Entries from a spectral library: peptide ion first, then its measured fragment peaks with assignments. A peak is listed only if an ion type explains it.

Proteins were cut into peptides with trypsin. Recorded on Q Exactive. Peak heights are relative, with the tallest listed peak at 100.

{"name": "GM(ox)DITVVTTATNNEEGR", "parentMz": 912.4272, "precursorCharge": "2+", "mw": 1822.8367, "peakList": [[205.06, 12, "b2"], [232.14, 3, "y2"], [320.09, 59, "b3"], [405.18, 24, "a4"], [433.17, 3, "b4"], [615.28, 10, "b6-H2O"], [633.29, 10, "b6"], [714.35, 5, "b7-H2O"], [819.35, 26, "y7"], [890.39, 27, "y8"], [991.44, 35, "y9"], [1092.49, 100, "y10"], [1191.56, 98, "y11"], [1290.62, 32, "y12"], [1391.67, 56, "y13"]]}
Conf.: 99%